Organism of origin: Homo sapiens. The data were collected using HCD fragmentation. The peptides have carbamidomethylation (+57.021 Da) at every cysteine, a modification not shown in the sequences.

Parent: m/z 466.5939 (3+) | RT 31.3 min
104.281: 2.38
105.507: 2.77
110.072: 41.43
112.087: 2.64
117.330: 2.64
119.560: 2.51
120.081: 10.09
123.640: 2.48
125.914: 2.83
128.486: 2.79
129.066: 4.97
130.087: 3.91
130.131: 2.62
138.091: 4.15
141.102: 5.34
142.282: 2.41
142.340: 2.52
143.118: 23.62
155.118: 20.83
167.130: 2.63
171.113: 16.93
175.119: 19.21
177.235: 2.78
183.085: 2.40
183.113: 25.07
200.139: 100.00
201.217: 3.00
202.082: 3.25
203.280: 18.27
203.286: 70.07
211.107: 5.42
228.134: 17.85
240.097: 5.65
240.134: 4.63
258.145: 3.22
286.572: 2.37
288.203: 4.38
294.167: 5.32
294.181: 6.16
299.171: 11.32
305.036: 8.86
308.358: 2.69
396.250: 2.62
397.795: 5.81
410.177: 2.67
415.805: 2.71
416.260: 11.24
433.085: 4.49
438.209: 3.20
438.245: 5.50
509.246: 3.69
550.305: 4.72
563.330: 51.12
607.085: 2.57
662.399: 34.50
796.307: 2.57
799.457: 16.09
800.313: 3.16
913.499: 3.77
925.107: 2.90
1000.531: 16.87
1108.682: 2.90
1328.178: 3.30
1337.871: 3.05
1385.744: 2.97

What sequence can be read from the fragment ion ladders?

The precursor at m/z 466.5939, charge 3+, has a neutral mass of 1396.760 Da.

y fragments, read from the C-terminus, starting with one water and one proton (19.018):
y1 175.119: +156.101 = R
y2 288.203: +113.084 = L/I
y3 416.260: +128.057 = Q
y4 563.330: +147.070 = F
y5 662.399: +99.069 = V
y6 799.457: +137.058 = H
y7 913.499: +114.042 = N
y8 1000.531: +87.032 = S
Going from the last y ion to the whole peptide (MH+): 397.24 = an unread stretch

b series, N-terminal end first, starting from the mass of a proton (1.007):
b2 228.134: +227.127 = a gap that could be A + R, or L/I + N, or Q + V
b3 299.171: +71.037 = A

Across the two ladders, b 299.171 to the complement of y 1000.531: 99.07 = V

Sequence with mass gaps: <gap 227.127>AVSNHVFQLR. L = Leu or Ile.

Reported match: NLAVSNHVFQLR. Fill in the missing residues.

The gap of 227.127 is NL, calculated 227.127.
Total: 1396.758 Da calculated, 1396.760 Da from the precursor.

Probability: 99%
Peak assignments: y1+ 175.119; y2+ 288.203; y3+ 416.260; y4+ 563.330; y5+ 662.399; y6+ 799.457; y7+ 913.499; y8+ 1000.531; y9++ 550.305; b2+ 228.134; b3+ 299.171; b2-NH3+ 211.107; a2+ 200.139; internal AV-CO 143.118; internal AV 171.113; internal SN 202.082; internal AVS-H2O 240.134; internal AVS 258.145; internal VSNH 438.209; immonium H 110.072; immonium R-NH3 112.087; immonium F 120.081